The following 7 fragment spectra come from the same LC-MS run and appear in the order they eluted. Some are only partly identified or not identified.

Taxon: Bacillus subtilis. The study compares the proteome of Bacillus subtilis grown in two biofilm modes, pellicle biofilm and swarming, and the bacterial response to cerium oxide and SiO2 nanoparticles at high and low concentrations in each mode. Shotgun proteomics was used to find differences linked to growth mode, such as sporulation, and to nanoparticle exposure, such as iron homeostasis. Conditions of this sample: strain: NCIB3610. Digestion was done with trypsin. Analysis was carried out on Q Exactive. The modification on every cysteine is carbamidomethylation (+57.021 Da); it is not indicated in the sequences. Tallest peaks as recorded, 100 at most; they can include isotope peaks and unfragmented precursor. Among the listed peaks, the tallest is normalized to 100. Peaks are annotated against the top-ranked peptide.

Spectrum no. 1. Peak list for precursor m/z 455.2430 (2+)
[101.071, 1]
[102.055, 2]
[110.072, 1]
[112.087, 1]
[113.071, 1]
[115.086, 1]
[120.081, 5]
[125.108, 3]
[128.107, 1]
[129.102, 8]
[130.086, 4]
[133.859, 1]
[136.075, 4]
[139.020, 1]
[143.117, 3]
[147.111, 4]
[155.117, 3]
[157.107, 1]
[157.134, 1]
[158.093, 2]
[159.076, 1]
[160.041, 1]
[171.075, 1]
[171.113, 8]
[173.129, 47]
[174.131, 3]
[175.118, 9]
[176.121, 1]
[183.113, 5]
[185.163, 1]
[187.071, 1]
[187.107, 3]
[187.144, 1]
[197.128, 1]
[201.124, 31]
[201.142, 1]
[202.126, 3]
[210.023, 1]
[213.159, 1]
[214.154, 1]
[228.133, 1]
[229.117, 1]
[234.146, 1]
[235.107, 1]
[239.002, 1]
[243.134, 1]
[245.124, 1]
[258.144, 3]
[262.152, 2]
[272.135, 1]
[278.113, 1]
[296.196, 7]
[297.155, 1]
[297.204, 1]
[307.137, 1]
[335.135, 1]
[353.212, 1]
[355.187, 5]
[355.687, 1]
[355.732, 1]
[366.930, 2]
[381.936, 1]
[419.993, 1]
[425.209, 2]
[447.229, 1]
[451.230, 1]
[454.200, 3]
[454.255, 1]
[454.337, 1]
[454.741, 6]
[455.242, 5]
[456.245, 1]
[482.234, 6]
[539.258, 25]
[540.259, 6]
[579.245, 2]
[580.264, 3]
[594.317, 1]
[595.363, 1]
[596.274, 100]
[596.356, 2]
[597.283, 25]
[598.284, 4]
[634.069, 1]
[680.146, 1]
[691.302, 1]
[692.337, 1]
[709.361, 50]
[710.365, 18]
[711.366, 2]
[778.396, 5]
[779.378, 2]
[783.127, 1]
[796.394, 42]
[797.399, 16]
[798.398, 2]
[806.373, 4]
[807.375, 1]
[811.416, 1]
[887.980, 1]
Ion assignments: 175.12 [y1], 262.15 [y2], 425.21 [y3], 482.23 [y4], 539.26 [y5], 596.27 [y6], 709.36 [y7], 355.19 [y7^2], 796.39 [y8], 201.12 [b2], 157.11 [y1-H2O], 158.09 [y1-NH3], 245.12 [y2-NH3], 579.25 [y6-NH3], 692.34 [y7-NH3], 778.40 [y8-H2O], 779.38 [y8-NH3], 183.11 [b2-H2O], 296.20 [b3-H2O], 353.21 [b4-H2O], 173.13 [a2], 455.24 [precursor^2], 143.12 [int(LG-CO)], 171.11 [int(LG)], 228.13 [int(LGG)], 258.14 [int(SLG)], 278.11 [int(GGY)], 335.14 [int(GGGY)], 112.09 [immonium R-NH3], 136.08 [immonium Y], 174.13 [a2 M+1], 176.12 [y1 M+1], 202.13 [b2 M+1], 355.69 [y7^2 M+1], 540.26 [y5 M+1], 597.28 [y6 M+1], 598.28 [y6 M+2], 710.37 [y7 M+1], 711.37 [y7 M+2], 797.40 [y8 M+1], 798.40 [y8 M+2]
Peptide matches: {"LSLGGGYSR": 0.99}
PTMs: none
Molecular formula: C39H64N12O13
Cleavages seen: 8 of 8
Protein: Cell wall-associated protease (wprA, P54423)
Position in protein: 558-566

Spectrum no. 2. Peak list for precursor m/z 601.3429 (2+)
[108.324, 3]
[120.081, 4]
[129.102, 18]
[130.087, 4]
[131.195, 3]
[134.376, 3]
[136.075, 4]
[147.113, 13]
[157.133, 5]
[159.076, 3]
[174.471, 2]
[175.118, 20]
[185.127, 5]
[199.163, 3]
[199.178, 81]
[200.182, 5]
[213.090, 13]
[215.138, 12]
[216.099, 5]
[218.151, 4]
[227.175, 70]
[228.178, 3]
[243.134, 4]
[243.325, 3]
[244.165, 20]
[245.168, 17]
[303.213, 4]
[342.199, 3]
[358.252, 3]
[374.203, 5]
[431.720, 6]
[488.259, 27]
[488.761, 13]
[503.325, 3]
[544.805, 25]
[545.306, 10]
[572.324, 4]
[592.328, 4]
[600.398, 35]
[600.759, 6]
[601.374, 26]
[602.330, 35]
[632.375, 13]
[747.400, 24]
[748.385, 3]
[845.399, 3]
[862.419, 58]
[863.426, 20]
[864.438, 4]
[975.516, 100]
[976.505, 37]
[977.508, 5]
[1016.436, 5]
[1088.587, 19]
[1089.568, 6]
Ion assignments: 175.12 [y1], 303.21 [y2], 503.33 [y4], 632.38 [y5], 747.40 [y6], 374.20 [y6^2], 862.42 [y7], 431.72 [y7^2], 975.52 [y8], 488.26 [y8^2], 1088.59 [y9], 544.81 [y9^2], 227.18 [b2], 845.40 [y7-NH3], 199.18 [a2], 592.33 [precursor-H2O^2], 200.18 [a2 M+1], 228.18 [b2 M+1], 488.76 [y8^2 M+1], 545.31 [y9^2 M+1], 863.43 [y7 M+1]
Peptide matches: {"ILLN(deam)DETVKR": 0.99}
PTMs: deamidation on N4
Molecular formula: C52H92N14O18
Cleavages seen: 8 of 9

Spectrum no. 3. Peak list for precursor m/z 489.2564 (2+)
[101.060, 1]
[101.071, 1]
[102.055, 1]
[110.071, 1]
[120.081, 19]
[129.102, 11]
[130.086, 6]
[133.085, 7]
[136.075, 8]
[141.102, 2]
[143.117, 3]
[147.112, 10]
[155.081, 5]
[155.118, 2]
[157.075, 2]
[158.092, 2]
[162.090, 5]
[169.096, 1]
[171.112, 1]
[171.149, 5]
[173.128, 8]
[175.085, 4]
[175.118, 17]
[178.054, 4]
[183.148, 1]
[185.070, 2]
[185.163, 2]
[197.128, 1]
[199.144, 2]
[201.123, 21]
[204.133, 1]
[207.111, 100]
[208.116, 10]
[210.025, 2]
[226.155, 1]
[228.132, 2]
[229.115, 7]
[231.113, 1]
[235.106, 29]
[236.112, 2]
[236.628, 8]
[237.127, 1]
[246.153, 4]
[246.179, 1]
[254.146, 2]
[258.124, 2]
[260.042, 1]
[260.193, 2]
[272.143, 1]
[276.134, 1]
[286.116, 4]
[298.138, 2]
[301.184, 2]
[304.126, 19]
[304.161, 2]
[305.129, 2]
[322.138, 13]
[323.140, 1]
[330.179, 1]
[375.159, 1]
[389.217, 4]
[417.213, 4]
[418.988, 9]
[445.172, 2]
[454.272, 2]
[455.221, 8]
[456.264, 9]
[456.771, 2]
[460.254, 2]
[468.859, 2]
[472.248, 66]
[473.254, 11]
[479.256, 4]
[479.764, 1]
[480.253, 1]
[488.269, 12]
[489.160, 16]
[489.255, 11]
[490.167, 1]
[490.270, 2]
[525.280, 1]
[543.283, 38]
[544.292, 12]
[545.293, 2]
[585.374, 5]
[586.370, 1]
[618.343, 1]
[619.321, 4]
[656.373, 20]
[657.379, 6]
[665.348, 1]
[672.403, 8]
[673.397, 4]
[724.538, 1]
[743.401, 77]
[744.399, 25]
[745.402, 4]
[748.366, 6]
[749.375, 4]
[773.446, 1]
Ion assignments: 175.12 [y1], 304.16 [y2], 472.25 [y4], 236.63 [y4^2], 543.28 [y5], 272.14 [y5^2], 656.37 [y6], 743.40 [y7], 235.11 [b2], 322.14 [b3], 158.09 [y1-NH3], 455.22 [y4-NH3], 525.28 [y5-H2O], 304.13 [b3-H2O], 417.21 [b4-H2O], 207.11 [a2], 480.25 [precursor-H2O^2], 489.26 [precursor^2], 141.10 [int(AP-CO)], 169.10 [int(AP)], 173.13 [int(SL-CO)], 201.12 [int(SL)], 298.14 [int(PAE)], 102.06 [immonium E], 120.08 [immonium F], 208.12 [a2 M+1], 236.11 [b2 M+1], 305.13 [b3-H2O M+1], 323.14 [b3 M+1], 473.25 [y4 M+1], 657.38 [y6 M+1], 744.40 [y7 M+1], 745.40 [y7 M+2]
Peptide matches: {"SFSLAPAER": 0.65, "SFSIAPAER": 0.30}

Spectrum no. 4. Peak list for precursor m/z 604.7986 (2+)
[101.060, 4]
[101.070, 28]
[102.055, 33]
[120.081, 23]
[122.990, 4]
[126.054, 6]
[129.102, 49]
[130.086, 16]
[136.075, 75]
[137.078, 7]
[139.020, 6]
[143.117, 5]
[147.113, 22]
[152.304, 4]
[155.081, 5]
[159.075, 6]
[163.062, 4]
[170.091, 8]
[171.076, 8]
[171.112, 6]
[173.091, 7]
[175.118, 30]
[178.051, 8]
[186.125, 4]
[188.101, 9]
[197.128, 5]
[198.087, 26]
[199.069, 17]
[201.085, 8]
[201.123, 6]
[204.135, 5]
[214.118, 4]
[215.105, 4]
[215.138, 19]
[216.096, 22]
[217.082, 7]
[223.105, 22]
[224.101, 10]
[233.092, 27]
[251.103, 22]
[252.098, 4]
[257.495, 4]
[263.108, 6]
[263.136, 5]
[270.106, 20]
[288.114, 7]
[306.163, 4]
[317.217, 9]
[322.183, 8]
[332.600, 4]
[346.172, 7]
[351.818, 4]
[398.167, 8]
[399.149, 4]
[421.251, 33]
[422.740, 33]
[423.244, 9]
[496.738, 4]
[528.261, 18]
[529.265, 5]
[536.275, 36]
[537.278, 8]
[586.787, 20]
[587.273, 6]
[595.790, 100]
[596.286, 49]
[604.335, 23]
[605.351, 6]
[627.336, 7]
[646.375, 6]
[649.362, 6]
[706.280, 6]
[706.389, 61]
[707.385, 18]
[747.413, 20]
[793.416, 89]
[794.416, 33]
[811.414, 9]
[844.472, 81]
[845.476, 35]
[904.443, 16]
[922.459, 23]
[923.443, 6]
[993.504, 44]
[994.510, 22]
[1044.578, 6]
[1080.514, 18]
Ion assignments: 175.12 [y1], 322.18 [y2], 421.25 [y3], 536.28 [y4], 649.36 [y5], 706.39 [y6], 793.42 [y7], 922.46 [y8], 993.50 [y9], 1080.51 [y10], 216.10 [b2], 904.44 [y8-H2O], 198.09 [b2-H2O], 199.07 [b2-NH3], 270.11 [b3-NH3], 398.17 [b4-H2O], 399.15 [b4-NH3], 101.07 [a1], 188.10 [a2], 595.79 [precursor-H2O^2], 143.12 [int(GI-CO)], 159.08 [int(SA)], 171.11 [int(GI)], 173.09 [int(AQ(deam)-CO)], 201.09 [int(AQ(deam))], 217.08 [int(Q(deam)S)], 288.11 [int(SAQ(deam))], 120.08 [immonium F], 537.28 [y4 M+1], 596.29 [precursor-H2O^2 M+1], 794.42 [y7 M+1], 994.51 [y9 M+1]
Peptide matches: {"QSAQ(deam)SGIDVFR": 0.98}
PTMs: deamidation on Q4
Molecular formula: C51H81N15O19
Cleavages seen: 10 of 10
Protein: Pyruvate carboxylase (pyc, Q9KWU4)
Position in protein: 636-646

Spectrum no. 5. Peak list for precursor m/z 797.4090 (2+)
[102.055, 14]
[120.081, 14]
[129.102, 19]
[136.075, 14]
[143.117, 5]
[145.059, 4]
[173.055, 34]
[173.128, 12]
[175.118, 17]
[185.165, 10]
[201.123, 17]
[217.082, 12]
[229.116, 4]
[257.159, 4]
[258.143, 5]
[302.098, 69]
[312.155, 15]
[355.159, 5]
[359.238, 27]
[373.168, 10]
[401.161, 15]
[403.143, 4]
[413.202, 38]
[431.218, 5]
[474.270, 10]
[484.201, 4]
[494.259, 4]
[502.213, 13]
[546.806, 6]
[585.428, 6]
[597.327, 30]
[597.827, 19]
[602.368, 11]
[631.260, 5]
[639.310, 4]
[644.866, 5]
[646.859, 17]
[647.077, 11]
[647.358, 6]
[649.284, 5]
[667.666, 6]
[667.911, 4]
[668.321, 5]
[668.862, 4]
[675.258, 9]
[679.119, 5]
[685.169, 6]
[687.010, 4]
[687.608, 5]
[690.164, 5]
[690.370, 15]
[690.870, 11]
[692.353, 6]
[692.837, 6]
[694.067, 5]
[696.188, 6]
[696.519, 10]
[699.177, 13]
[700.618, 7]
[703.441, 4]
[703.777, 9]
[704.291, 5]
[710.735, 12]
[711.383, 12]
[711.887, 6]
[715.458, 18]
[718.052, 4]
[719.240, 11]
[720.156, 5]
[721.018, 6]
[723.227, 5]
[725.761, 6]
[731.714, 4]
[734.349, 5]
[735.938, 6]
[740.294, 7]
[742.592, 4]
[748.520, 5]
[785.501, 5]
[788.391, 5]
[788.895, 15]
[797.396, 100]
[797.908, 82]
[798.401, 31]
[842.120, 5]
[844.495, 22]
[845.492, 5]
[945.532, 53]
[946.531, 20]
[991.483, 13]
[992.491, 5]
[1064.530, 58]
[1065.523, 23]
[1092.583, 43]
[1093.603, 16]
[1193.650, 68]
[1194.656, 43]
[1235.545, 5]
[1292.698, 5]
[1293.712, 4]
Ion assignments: 175.12 [y1], 359.24 [y3], 474.27 [y4], 602.37 [y5], 715.46 [y6], 844.50 [y7], 945.53 [y8], 1092.58 [y9], 546.81 [y9^2], 1193.65 [y10], 597.33 [y10^2], 1292.70 [y11], 646.86 [y11^2], 711.38 [y12^2], 173.06 [b2], 302.10 [b3], 401.16 [b4], 502.21 [b5], 649.28 [b6], 484.20 [b5-H2O], 631.26 [b6-H2O], 145.06 [a2], 373.17 [a4], 788.39 [precursor-H2O^2], 788.90 [precursor-NH3^2], 173.13 [int(VT-CO)], 201.12 [int(VT)], 229.12 [int(EV)], 102.06 [immonium E], 120.08 [immonium F], 597.83 [y10^2 M+1], 647.36 [y11^2 M+1], 711.89 [y12^2 M+1], 845.49 [y7 M+1], 946.53 [y8 M+1], 1194.66 [y10 M+1], 1293.71 [y11 M+1]
Peptide matches: {"GDEVTFTEIKDLAR": 0.99}
PTMs: none
Molecular formula: C69H112N18O25
Cleavages seen: 11 of 13
Protein: ATP synthase gamma chain (atpG, P37810)
Position in protein: 141-154

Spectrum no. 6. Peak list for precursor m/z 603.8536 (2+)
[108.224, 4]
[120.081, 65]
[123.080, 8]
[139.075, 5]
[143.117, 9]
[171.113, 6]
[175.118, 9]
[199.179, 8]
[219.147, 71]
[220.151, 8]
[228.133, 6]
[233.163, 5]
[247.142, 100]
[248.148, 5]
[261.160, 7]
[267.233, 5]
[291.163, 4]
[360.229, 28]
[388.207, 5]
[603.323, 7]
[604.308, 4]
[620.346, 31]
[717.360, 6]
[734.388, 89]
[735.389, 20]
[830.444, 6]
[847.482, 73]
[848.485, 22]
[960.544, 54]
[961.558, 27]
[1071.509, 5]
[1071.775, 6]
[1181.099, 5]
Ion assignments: 175.12 [y1], 620.35 [y5], 734.39 [y6], 847.48 [y7], 960.54 [y8], 247.14 [b2], 360.23 [b3], 717.36 [y6-NH3], 830.44 [y7-NH3], 219.15 [a2], 228.13 [int(LN)], 233.16 [int(FL-CO)], 261.16 [int(FL)], 120.08 [immonium F], 220.15 [a2 M+1], 248.15 [b2 M+1], 735.39 [y6 M+1], 848.49 [y7 M+1]
Peptide matches: {"VFLLNGFQLR": 0.99}
PTMs: none
Molecular formula: C58H91N15O13
Cleavages seen: 5 of 9
Protein: RNA-binding protein Hfq (hfq, O31796)
Position in protein: 23-32

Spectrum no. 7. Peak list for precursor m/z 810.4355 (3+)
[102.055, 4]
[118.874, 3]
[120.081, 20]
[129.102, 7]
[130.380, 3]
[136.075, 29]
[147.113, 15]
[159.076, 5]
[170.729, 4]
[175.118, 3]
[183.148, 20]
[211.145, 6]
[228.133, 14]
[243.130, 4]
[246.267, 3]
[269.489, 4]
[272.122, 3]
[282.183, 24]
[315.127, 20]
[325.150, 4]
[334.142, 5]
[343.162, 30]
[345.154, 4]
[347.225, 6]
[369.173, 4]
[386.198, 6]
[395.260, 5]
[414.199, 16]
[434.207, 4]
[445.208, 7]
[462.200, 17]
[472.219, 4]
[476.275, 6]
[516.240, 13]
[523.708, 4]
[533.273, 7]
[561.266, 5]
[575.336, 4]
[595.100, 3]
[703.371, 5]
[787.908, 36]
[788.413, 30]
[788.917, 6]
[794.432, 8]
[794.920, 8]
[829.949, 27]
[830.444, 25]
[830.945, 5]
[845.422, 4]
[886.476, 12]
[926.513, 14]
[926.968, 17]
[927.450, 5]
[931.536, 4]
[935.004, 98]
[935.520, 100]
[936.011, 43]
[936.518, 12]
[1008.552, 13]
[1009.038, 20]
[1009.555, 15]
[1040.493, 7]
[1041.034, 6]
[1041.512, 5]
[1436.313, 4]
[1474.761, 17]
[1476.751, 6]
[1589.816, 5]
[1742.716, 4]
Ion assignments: 147.11 [y1], 347.23 [y3], 476.28 [y4], 575.34 [y5], 931.54 [y8], 1474.76 [y13], 794.43 [y14^2], 829.95 [y15^2], 886.48 [y16^2], 935.00 [y17^2], 1008.55 [y18^2], 228.13 [b3], 343.16 [b4], 414.20 [b5], 561.27 [b6], 129.10 [y1-H2O], 926.51 [y17-NH3^2], 325.15 [b4-H2O], 533.27 [a6], 272.12 [int(GVD)], 282.18 [int(PIA)], 334.14 [int(DAF)], 102.06 [immonium E], 120.08 [immonium F], 830.44 [y15^2 M+1], 830.95 [y15^2 M+2]
Peptide matches: {"AGVDAFPIALNTNDVDKIVETVK": 0.99}
PTMs: none
Molecular formula: C108H177N27O36
Cleavages seen: 13 of 22
Protein: Bifunctional malic/malolactic enzyme (ytsJ, O34962)
Position in protein: 99-121